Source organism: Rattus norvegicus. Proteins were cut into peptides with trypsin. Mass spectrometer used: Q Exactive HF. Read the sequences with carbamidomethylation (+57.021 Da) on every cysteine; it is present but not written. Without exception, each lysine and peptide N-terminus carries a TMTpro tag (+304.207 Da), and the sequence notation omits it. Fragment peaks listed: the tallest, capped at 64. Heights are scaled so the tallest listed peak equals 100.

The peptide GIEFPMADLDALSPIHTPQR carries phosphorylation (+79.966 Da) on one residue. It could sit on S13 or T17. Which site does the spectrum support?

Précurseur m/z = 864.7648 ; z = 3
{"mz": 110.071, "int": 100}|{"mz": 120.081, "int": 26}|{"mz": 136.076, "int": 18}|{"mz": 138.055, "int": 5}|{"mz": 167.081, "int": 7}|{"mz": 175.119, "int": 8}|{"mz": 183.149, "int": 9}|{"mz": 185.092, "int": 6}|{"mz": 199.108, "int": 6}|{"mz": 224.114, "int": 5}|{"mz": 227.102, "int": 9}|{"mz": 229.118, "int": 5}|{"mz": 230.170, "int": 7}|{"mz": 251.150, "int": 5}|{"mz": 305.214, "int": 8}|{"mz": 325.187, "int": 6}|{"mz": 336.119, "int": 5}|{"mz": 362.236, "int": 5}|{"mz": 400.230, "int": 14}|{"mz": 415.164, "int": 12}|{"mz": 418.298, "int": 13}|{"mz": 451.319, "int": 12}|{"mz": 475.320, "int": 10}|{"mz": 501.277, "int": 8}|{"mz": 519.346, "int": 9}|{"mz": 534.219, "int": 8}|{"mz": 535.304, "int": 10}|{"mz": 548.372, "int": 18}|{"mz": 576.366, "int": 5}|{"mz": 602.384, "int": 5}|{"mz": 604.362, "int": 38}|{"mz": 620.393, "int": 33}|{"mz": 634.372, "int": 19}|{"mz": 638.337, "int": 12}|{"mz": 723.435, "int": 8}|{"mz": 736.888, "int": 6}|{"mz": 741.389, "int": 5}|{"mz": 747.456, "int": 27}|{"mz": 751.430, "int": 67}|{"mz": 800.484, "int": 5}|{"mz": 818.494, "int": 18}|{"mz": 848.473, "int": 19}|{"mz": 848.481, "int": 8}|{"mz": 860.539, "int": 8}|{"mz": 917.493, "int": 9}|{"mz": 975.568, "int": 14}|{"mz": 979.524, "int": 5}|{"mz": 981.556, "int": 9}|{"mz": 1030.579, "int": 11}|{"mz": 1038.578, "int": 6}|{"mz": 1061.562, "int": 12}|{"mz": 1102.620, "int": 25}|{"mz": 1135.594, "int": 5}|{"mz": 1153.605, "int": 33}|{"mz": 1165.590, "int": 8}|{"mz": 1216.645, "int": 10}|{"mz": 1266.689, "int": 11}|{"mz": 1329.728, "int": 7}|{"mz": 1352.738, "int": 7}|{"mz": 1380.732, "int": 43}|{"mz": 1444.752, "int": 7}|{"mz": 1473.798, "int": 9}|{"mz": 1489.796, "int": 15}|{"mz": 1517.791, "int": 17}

The assignment to S13 agrees with y4 at 501.277, y5 at 638.337 and y7 at 848.473, while the assignment to T17 does not. GIEFPMADLDALS[Phospho]PIHTPQR, with S13 as the site.

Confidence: 0.98
Interpreted peaks: 110.07 = immonium H, 120.08 = immonium F, 175.12 = y1, 199.11 = int. TP, 229.12 = int. DL, 251.15 = int. IH, 305.21 = intact tag, 362.24 = b1, 400.23 = y3, 415.16 = int. PMAD, 475.32 = b2, 501.28 = y4, 576.37 = a3, 604.36 = b3, 638.34 = y5, 723.44 = a4, 751.43 = b4, 848.47 = y7, 848.48 = b5, 917.49 = y8-H3PO4, 979.52 = b6, 1030.58 = y9-H3PO4, 1165.59 = b8, 1216.65 = y11-H3PO4, 1329.73 = y12-H3PO4, 1444.75 = y13-H3PO4